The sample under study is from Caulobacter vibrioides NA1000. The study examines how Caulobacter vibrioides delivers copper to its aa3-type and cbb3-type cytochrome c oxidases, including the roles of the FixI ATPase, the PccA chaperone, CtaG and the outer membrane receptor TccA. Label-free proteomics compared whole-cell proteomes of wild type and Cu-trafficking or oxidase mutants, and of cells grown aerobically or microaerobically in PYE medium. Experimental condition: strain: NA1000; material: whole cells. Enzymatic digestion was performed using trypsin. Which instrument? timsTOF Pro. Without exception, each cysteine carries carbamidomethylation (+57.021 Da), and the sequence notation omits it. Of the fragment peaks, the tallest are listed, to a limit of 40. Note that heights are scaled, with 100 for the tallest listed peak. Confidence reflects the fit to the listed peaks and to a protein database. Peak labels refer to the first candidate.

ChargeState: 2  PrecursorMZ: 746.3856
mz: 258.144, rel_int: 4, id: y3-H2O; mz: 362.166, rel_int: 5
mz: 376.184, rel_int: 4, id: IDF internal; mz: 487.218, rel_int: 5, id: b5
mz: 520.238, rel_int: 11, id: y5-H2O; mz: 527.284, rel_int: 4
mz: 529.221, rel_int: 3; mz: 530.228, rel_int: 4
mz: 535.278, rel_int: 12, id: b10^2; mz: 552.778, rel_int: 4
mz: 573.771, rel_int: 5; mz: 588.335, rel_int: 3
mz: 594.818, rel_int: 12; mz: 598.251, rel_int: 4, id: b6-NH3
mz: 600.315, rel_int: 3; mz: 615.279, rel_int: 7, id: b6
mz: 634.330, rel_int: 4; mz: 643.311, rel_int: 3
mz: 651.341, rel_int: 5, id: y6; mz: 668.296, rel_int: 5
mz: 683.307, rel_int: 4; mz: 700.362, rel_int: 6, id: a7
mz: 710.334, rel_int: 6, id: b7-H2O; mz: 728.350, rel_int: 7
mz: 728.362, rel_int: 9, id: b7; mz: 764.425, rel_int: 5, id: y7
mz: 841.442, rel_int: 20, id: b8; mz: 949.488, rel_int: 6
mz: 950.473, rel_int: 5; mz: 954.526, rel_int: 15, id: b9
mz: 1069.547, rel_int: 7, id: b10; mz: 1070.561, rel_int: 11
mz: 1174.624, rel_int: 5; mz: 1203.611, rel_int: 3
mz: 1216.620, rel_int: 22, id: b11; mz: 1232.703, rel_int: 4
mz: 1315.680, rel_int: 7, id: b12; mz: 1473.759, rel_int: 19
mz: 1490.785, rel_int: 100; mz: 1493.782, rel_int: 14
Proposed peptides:
- AKDGDQLLIDFVGT (confident, 99%)
Modified residues: none; Precursor mass error: -3.4 ppm; Bond coverage: 8 of 13; Protein match: Trigger factor (tig, B8GX17); Organism: Caulobacter vibrioides; Observed mass: 1490.757 Da; Order not fixed by the main ion series: A1-D5, G13-T14